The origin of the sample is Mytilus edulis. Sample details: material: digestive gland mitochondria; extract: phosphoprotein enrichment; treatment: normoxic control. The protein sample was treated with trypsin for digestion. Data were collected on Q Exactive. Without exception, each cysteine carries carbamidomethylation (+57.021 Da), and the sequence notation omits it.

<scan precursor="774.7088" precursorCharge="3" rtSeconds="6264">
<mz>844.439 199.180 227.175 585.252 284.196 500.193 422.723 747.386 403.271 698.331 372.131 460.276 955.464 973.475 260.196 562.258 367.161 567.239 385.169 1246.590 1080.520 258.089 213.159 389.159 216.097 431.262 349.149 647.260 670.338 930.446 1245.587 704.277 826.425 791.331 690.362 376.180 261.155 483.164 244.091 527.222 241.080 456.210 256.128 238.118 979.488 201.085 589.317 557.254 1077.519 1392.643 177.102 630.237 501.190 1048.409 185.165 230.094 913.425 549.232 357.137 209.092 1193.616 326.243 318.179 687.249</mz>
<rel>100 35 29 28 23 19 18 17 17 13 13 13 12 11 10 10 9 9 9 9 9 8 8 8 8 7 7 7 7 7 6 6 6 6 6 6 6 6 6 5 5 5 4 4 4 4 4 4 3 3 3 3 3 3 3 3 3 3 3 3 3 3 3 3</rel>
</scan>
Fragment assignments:
  260.196 y2
  460.276 y4
  589.317 y5
  690.362 y6
  747.386 y7
  844.439 y8
  422.723 y8²⁺
  973.475 y9
  1245.587 y12
  1392.643 y13
  227.175 b2
  284.196 b3
  431.262 b4
  930.446 b8
  1077.519 b9
  826.425 y8-H2O
  955.464 y9-H2O
  670.338 b6-H2O
  913.425 b8-NH3
  199.180 a2
  403.271 a4
  201.085 EA internal
  216.097 SQ internal
  230.094 PC-CO internal
  238.118 PGT-H2O internal
  256.128 PGT internal
  258.089 PC internal
  318.179 LGF internal
  372.131 PCN internal
  385.169 EPGT internal
  456.210 PGTEA internal
  500.193 PCNQ internal
  585.252 PGTEAE internal
  647.260 PCNQF internal
  704.277 PCNQFG internal
  1246.590 y12 M+1
Assignment: ILGFPCNQFGSQEPGTEAEIK (confidence 99%)
Mass error: +2.1 ppm | Explained intensity: 75% | Cleavages seen: 12 of 20 | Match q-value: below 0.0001 | Observed mass: 2321.105 Da